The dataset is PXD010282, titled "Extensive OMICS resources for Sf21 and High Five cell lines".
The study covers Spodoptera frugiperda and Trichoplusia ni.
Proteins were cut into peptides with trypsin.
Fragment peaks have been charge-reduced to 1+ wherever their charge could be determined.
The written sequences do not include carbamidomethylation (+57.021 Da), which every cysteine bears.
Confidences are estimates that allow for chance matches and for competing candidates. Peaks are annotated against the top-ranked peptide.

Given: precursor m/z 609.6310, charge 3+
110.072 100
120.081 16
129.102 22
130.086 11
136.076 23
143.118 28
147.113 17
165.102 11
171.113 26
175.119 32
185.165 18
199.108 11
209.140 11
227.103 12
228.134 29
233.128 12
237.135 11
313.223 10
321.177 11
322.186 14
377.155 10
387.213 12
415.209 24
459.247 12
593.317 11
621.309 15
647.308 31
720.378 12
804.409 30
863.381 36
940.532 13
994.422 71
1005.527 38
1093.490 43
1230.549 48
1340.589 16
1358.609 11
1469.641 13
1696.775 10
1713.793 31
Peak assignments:
110.072	H immonium
120.081	F immonium
143.118	a2
171.113	b2
175.119	y1
209.140	HV-CO internal
228.134	b3
237.135	HV internal
322.186	y2
459.247	y3
647.308	y5
863.381	y7
994.422	y8
1093.490	y9
1230.549	y10
1340.589	y11-H2O
1358.609	y11
1469.641	y12-NH3
1696.775	y15-NH3
1713.793	y15
Potential peptides: {"IGGIQQHVMSEGMHFR": "confident, 99%"}
Calculated monoisotopic mass: 1825.8716 Da; Precursor error: -0.2 ppm; Explained intensity: 65%; Backbone bonds with an ion: 12 of 15; Neutral mass: 1825.871 Da; Residues whose order the peaks leave open: I4-Q5, S10-E11, G12-M13